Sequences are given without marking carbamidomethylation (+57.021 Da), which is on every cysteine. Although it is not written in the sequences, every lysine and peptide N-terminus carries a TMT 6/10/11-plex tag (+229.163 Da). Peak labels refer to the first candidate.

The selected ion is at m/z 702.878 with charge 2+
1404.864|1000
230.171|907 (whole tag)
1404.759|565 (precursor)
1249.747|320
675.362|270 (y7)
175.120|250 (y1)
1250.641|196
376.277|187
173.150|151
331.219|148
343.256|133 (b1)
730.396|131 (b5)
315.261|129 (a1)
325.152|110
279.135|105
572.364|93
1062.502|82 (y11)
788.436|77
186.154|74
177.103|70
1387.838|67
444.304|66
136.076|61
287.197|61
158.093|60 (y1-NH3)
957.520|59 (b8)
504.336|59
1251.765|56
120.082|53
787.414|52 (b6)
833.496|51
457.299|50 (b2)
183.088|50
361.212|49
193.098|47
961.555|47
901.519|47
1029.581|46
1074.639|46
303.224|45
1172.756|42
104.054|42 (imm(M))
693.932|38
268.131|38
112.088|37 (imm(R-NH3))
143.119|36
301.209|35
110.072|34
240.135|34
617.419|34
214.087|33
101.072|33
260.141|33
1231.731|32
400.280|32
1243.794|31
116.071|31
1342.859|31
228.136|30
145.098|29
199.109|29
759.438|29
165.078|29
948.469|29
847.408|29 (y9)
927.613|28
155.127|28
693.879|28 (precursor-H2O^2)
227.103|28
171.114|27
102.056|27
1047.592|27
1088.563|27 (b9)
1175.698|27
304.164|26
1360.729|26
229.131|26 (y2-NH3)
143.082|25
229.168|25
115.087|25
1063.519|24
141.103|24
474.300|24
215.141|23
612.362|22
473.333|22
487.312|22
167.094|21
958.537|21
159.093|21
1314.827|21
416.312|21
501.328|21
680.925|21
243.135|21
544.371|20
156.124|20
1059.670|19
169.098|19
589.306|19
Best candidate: INTGDGLGMAAR
ID confidence: very high
Alternatives: none in contention
Theoretical neutral mass: 1403.7394 Da; Explained intensity: 37%; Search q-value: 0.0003; Source protein: Succinate dehydrogenase flavoprotein subunit (sdhA, Q0K8F9); Protein positions: 222-233; Neutral mass: 1403.741 Da; Cleavage: one end was not made by the enzyme; Stretches of unproven order: G4-D5, L7-G8

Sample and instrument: Sample species: Cupriavidus necator H16. Sample conditions: strain: H16; material: cells. The protein sample was treated with trypsin for digestion. The measurements were made on Q Exactive. Fragment peaks have been charge-reduced to 1+ wherever their charge could be determined.